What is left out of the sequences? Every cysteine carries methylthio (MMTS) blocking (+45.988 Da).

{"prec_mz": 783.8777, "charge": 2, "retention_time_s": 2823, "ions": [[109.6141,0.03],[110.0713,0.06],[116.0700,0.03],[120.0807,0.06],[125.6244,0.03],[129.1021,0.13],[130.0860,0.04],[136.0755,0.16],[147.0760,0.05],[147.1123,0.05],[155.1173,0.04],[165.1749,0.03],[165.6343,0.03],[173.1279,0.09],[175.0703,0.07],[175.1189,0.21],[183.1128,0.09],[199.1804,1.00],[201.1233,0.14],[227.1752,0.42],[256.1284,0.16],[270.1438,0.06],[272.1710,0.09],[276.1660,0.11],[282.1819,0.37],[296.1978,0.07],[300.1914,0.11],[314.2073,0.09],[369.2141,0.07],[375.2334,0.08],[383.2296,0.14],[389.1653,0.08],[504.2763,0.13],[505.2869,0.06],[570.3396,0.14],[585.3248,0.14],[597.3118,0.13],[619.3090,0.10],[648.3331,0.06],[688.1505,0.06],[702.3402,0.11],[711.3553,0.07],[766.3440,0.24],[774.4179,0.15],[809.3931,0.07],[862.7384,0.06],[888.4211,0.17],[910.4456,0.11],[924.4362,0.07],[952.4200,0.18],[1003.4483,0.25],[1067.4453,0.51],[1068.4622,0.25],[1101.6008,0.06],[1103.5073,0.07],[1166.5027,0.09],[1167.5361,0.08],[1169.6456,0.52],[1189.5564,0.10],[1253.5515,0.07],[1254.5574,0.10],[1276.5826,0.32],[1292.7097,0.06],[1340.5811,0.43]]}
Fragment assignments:
ion	m/z
y1	175.1189
y2	276.1660
y3	375.2334
y4	504.2763
y5	619.3090
y6	766.3440
y7	952.4200
y8	1067.4453
y9	1166.5027
y10	1253.5515
y11	1340.5811
b2	227.1752
b3	314.2073
y6-CH4SO	702.3402
y7-CH4SO	888.4211
y8-CH4SO	1003.4483
y11-CH4SO	1276.5826
b3-H2O	296.1978
b4-H2O	383.2296
a2	199.1804
internal SS-CO	147.0760
internal IS-CO	173.1279
internal SS	175.0703
internal IS-H2O	183.1128
internal IS	201.1233
internal SSVD	389.1653
Ranked matches:
- IISSVDWM[Oxidation]DEVTR | likely, 65%
- ILSSVDWM[Oxidation]DEVTR | long shot, 35%

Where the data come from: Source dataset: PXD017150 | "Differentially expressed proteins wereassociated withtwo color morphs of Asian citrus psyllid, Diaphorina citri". Source species: Diaphorina citri. Proteins were subjected to digestion with trypsin. Instrument | Q Exactive.